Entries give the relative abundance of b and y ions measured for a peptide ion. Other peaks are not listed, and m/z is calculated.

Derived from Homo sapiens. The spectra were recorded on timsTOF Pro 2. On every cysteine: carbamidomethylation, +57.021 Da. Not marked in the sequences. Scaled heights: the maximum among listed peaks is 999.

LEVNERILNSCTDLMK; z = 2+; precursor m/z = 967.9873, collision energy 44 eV
391.237 659 y3
854.375 652 y7
854.473 208 b7
967.557 999 b8
968.418 798 y8
1081.502 562 y9
1081.600 465 b9
1429.710 340 b12

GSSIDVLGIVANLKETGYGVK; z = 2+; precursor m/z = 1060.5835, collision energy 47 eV
303.203 512 y3
460.204 646 b5
466.266 562 y4
559.272 932 b6
672.356 881 b7
729.378 999 b8
753.378 680 y7
842.462 806 b9
881.473 109 y8
941.530 453 b10
994.557 453 y9
1108.600 495 y10
1179.637 722 y11
1278.705 596 y12
1391.789 646 y13
1448.811 504 y14

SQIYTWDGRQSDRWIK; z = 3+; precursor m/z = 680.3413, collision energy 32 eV
216.098 341 b2
573.312 378 y9(2+)
593.293 286 b5
630.826 381 y10(2+)
723.865 372 y11(2+)
774.389 381 y12(2+)
855.921 353 y13(2+)
912.463 999 y14(2+)

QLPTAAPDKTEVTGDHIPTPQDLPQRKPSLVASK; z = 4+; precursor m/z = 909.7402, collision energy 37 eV
242.150 137 b2
582.325 459 b6
662.409 999 y12(2+)
887.952 712 b17(2+)
931.528 602 y17(2+)
1152.589 356 b11

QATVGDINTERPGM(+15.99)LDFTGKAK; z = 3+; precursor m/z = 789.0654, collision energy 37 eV
301.151 791 b3
400.219 465 b4
457.241 427 b5
504.314 411 y5
572.267 256 b6
590.805 726 y11(2+)
651.382 315 y6
668.856 491 y12(2+)
685.352 582 b7
766.409 427 y7
783.901 523 y14(2+)
840.922 513 y15(2+)
897.464 443 y16(2+)
954.978 630 y17(2+)
983.489 999 y18(2+)
1010.476 609 b19(2+)
1033.023 614 y19(2+)
1083.547 619 y20(2+)
1083.550 630 y10
1119.065 753 y21(2+)
1180.603 160 y11
1185.586 176 b11

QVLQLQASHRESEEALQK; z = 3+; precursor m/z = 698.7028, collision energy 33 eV
341.218 679 b3
469.277 909 b4
692.844 999 y12(2+)
756.874 966 y13(2+)
813.416 622 y14(2+)
877.445 893 y15(2+)
933.987 508 y16(2+)

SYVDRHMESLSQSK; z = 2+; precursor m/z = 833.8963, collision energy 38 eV
449.235 757 y4
621.299 999 b5
649.352 694 y6
758.358 579 b6
889.398 599 b7
1018.441 210 b8
1046.494 105 y9
1218.557 694 b10